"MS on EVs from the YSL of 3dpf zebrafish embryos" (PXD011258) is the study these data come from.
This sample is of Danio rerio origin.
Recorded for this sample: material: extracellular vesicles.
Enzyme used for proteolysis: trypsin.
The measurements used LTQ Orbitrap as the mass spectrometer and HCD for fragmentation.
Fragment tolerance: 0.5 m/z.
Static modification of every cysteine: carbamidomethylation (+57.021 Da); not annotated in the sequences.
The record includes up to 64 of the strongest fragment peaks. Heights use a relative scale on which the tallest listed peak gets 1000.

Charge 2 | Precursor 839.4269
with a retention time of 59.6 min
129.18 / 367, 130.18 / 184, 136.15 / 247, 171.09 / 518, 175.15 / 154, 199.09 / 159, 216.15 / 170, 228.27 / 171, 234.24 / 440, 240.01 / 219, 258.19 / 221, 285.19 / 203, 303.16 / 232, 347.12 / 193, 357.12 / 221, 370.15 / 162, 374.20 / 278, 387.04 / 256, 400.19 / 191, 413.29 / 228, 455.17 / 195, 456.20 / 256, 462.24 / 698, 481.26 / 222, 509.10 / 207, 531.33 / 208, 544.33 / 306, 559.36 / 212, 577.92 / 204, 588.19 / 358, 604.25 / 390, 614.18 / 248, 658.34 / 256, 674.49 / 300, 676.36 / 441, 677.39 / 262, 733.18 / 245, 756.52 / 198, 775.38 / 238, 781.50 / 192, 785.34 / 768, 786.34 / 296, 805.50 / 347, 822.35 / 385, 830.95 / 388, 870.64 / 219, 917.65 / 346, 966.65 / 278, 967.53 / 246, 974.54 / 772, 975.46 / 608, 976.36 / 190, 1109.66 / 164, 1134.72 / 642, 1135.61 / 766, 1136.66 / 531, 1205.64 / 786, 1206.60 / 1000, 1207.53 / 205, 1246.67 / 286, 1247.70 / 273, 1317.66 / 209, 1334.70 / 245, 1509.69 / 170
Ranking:
- VASSQACGLQTIDISK | 0.99
Mods: only the fixed ones
Chemical formula: C69H120N20O26S
Precursor mass error: -0.6 ppm
Intensity explained: 35%
Species: Danio rerio
Measured neutral mass: 1676.839 Da
What each peak is:
129.18 / 367 y1-H2O, 130.18 / 184 none, 136.15 / 247 none, 171.09 / 518 b2, 175.15 / 154 none, 199.09 / 159 none, 216.15 / 170 y2-H2O, 228.27 / 171 none, 234.24 / 440 y2, 240.01 / 219 none, 258.19 / 221 b3, 285.19 / 203 none, 303.16 / 232 none, 347.12 / 193 y3, 357.12 / 221 none, 370.15 / 162 none, 374.20 / 278 none, 387.04 / 256 none, 400.19 / 191 none, 413.29 / 228 none, 455.17 / 195 b5-H2O, 456.20 / 256 b5-NH3, 462.24 / 698 y4, 481.26 / 222 none, 509.10 / 207 none, 531.33 / 208 none, 544.33 / 306 b6, 559.36 / 212 none, 577.92 / 204 none, 588.19 / 358 none, 604.25 / 390 none, 614.18 / 248 none, 658.34 / 256 y6-H2O or y12-H2O^2, 674.49 / 300 none, 676.36 / 441 y6, 677.39 / 262 none, 733.18 / 245 none, 756.52 / 198 none, 775.38 / 238 none, 781.50 / 192 none, 785.34 / 768 none, 786.34 / 296 none, 805.50 / 347 none, 822.35 / 385 none, 830.95 / 388 none, 870.64 / 219 none, 917.65 / 346 y8, 966.65 / 278 none, 967.53 / 246 none, 974.54 / 772 y9, 975.46 / 608 y9 13C, 976.36 / 190 none, 1109.66 / 164 none, 1134.72 / 642 y10, 1135.61 / 766 none, 1136.66 / 531 none, 1205.64 / 786 y11, 1206.60 / 1000 none, 1207.53 / 205 none, 1246.67 / 286 none, 1247.70 / 273 none, 1317.66 / 209 none, 1334.70 / 245 none, 1509.69 / 170 none